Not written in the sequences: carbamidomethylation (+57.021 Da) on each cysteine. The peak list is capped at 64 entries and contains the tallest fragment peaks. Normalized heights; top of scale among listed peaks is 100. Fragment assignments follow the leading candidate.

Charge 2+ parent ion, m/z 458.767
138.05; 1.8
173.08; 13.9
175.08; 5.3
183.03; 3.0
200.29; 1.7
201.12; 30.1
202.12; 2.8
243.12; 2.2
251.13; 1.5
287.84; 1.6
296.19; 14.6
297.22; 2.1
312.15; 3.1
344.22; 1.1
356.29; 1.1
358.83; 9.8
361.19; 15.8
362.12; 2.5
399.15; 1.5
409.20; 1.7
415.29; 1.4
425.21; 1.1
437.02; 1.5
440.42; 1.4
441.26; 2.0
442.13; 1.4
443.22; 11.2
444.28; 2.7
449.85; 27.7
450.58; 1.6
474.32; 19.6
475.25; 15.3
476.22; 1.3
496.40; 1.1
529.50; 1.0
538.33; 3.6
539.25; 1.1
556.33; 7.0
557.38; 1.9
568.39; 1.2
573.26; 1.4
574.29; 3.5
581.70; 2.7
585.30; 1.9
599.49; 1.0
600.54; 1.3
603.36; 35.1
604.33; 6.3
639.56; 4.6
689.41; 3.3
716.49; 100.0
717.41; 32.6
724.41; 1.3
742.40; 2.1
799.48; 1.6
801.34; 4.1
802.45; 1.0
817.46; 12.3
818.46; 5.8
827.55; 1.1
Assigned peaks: y1+ at 175.08, y2+ at 361.19, y3+ at 474.32, y4+ at 603.36, y5+ at 716.49, y5++ at 358.83, y6+ at 817.46, b2+ at 201.12, b4+ at 443.22, b5+ at 556.33, b6+ at 742.40, b2-H2O+ at 183.03, b3-H2O+ at 296.19, b5-H2O+ at 538.33, a2+ at 173.08, precursor-H2O++ at 449.85, y2+ 13C at 362.12, b4+ 13C at 444.28, b5-H2O+ 13C at 539.25, b5+ 13C at 557.38, y4+ 13C at 604.33, y5+ 13C at 717.41, y6+ 13C at 818.46
Candidates: {"VTLEIWR": "99%"}
Mods: none; Elemental formula: C43H69N11O11; Monoisotopic mass: 915.5178 Da; Cleavages seen: 6 of 6; Precursor neutral mass: 915.519 Da

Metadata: The biological material was derived from Cutibacterium granulosum DSM 20700. Digest: trypsin. Fragmentation: CID; instrument: Orbitrap Fusion Lumos. The fragment scans are low resolution (about ±0.5 m/z).